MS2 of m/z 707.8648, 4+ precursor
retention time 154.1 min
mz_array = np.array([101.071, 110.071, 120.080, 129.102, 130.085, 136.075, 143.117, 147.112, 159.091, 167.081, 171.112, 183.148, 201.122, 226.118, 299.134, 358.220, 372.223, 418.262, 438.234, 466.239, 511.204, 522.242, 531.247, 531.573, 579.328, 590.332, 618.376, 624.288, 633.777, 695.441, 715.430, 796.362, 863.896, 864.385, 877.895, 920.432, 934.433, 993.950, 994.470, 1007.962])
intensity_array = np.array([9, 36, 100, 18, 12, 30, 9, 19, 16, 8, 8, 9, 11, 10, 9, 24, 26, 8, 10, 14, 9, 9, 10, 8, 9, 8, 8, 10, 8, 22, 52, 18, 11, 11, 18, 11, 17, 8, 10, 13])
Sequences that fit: {"HTNILQFNTLQGGEYLFVPSLSALK, carrying a potassium ion in place of a proton (+37.956 Da) at an undetermined site": 0.40, "none of these": 0.60}
Ion assignments: immonium Q at 101.071; immonium H at 110.071; immonium F at 120.080; y1-18 at 129.102; y1-17 at 130.085; immonium Y at 136.075; y1 at 147.112; y4-17(2+) at 201.122; y7(2+) at 358.220; y4 at 418.262; b4 at 466.239; b5 at 579.328; y6 at 618.376; y7 at 715.430; b14(2+) at 796.362; b15(2+) at 877.895; b16(2+) at 934.433; b17(2+) at 1007.962

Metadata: Peptides were generated by digestion with trypsin. Instrument and fragmentation method: Q Exactive, HCD.